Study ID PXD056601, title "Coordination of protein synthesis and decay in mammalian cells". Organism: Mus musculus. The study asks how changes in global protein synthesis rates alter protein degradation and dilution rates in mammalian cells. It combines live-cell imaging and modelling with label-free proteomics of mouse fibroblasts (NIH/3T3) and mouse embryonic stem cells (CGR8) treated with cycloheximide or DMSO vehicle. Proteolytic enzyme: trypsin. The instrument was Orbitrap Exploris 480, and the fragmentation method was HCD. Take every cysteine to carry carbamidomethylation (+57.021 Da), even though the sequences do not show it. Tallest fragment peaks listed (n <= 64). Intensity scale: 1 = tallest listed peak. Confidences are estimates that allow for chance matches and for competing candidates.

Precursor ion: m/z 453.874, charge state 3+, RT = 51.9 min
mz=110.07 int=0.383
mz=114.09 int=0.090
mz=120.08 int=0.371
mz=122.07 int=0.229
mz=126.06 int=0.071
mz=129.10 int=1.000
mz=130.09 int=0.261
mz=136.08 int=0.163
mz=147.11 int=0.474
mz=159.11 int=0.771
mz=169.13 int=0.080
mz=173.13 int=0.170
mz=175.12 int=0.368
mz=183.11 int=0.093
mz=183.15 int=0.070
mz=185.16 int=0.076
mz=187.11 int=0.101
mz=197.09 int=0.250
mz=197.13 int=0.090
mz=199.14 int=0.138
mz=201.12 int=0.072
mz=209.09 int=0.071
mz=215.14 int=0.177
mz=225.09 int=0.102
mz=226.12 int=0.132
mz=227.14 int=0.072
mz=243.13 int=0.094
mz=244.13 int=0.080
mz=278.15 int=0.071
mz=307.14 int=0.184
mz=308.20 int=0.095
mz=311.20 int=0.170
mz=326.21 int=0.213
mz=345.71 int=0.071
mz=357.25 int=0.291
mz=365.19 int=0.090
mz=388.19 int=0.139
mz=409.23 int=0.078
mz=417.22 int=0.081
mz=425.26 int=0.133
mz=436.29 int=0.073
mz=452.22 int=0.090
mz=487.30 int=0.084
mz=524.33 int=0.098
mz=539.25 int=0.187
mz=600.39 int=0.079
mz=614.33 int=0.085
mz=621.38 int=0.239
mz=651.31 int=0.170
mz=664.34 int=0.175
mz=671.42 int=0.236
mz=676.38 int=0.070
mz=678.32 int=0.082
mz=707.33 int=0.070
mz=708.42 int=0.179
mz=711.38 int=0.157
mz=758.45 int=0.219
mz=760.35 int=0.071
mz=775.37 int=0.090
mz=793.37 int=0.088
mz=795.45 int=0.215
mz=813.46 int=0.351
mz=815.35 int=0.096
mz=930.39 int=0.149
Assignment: SVDKDFESSSMK [confident]
Mods: none
Chemical formula: C56H90N14O23S
Backbone bonds with an ion: 8 of 11
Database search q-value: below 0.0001
From protein: E3 ubiquitin-protein ligase RBBP6 (Rbbp6, P97868)
Position in protein: 1155-1166
Order taken from the database: S1-V2, D3-K4, F6-E7
Labelled peaks: 129.10 (y(1)-H2O); 159.11 (a(2)); 147.11 (y(1)); 120.08 (immonium F); 130.09 (y(1)-NH3); 539.25 (y(5)); 930.39 (y(8)); 187.11 (b(2)); 815.35 (y(7)); 365.19 (y(3)); 452.22 (y(4)); 278.15 (y(2))
Likely interfering peptide: LSSPVLHR (2+, m/z 454.77): 175.12 (y(1)); 201.12 (b(2)); 425.26 (y(3)); 524.33 (y(4)); 621.38 (y(5)); 708.42 (y(6)); 795.45 (y(7))